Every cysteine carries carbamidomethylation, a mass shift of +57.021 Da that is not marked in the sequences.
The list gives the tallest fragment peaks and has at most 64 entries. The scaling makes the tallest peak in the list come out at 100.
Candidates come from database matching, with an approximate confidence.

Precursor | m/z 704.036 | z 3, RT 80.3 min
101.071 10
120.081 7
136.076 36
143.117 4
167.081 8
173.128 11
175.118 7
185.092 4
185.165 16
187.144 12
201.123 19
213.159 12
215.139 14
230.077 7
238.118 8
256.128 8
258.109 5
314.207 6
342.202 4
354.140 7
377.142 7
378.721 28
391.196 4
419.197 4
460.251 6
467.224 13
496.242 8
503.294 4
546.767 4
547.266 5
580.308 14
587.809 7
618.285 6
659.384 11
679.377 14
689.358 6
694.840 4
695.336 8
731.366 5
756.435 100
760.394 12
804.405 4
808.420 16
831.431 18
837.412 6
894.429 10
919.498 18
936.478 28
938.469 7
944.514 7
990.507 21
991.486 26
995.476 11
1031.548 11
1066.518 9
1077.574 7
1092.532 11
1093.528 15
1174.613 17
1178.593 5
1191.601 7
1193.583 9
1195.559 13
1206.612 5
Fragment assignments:
101.071: immonium Q
136.076: immonium Y
167.081: internal-PS-18
173.128: internal-SI-28
175.118: y1
185.092: internal-PS
201.123: internal-SI
238.118: internal-PSA-18
256.128: internal-PSA
258.109: internal-EQ
354.140: b3
378.721: y7^2
460.251: y8^2
467.224: b4
503.294: y4
580.308: b5
587.809: y11^2
659.384: y6
679.377: b6
756.435: y7
804.405: b15^2
808.420: b7
919.498: y8
936.478: b8
1077.574: y10
1174.613: y11
1191.601: b11
Rank 1: TDHIIVEQPSAYPGVQSIR
Posterior probability: 99%
Not ruled out: none
Share of listed intensity explained: 55%
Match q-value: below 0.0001
Stretches of unproven order: T1-H3, S10-A11, G14-V15, Q16-I18
Probable co-eluting peptide: IVEAGTDGFTLER/2 at m/z 704.36, with b2 213.159, b3 342.202, y7 837.412, y9 995.476, y10 1066.518, y11 1195.559

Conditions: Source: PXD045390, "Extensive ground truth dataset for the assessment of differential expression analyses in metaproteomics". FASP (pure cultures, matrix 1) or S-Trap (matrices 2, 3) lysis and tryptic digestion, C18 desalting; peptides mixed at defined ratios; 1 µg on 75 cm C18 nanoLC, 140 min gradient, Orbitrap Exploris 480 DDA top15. Proteolysis was carried out with trypsin. Spectra were acquired by HCD fragmentation; the instrument was Orbitrap Exploris 480.